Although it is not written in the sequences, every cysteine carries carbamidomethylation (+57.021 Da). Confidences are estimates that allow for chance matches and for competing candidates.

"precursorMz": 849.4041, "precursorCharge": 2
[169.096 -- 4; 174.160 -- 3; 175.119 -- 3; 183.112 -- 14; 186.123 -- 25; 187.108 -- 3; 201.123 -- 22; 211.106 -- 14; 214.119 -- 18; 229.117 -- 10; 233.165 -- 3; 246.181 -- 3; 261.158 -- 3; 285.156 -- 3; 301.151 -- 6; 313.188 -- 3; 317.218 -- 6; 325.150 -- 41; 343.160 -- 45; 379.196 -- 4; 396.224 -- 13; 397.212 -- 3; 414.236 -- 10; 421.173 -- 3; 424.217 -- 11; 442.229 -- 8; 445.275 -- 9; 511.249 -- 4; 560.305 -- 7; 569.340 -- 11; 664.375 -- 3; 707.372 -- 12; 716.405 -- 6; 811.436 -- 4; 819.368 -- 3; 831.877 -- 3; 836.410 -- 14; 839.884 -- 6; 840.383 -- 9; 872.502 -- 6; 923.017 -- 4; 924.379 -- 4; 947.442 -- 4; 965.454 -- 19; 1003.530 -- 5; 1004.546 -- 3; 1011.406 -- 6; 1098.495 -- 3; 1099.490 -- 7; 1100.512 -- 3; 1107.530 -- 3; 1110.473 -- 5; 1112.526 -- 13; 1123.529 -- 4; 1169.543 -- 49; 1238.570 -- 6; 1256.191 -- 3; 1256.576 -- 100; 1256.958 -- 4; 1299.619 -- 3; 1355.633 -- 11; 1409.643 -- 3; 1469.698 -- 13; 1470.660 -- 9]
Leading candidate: EVNVSGFEEFDQAVK
Confidence in the match: high
Chemical formula: C75H112N18O27
Calculated mass: 1696.7944 Da
Matched intensity: 74%
Bond coverage: 12 of 14
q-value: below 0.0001
Observed mass: 1696.794 Da
Interpreted peaks:
- 169.096: int VS-H2O
- 186.123: int VN-CO
- 187.108: int VS
- 201.123: a2
- 211.106: b2-H2O
- 214.119: int VN
- 229.117: b2
- 246.181: y2
- 301.151: int NVS
- 313.188: int VNV
- 317.218: y3
- 325.150: b3-H2O
- 343.160: b3
- 414.236: a4
- 421.173: int SGFE
- 424.217: b4-H2O
- 442.229: b4
- 445.275: y4
- 511.249: b5-H2O
- 560.305: y5
- 707.372: y6
- 836.410: y7
- 947.442: y8-H2O
- 965.454: y8
- 1112.526: y9
- 1169.543: y10
- 1238.570: y11-H2O
- 1256.576: y11
- 1355.633: y12
- 1469.698: y13

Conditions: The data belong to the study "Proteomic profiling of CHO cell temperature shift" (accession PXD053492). Species of origin: Cricetulus griseus. Recorded for this sample: strain: CHO-K1 (monoclonal antibody producing); material: cells; medium: SFM-II; treatment: temperature shift to 31 °C. The peptides result from digestion with trypsin. Setup: Orbitrap Eclipse, HCD.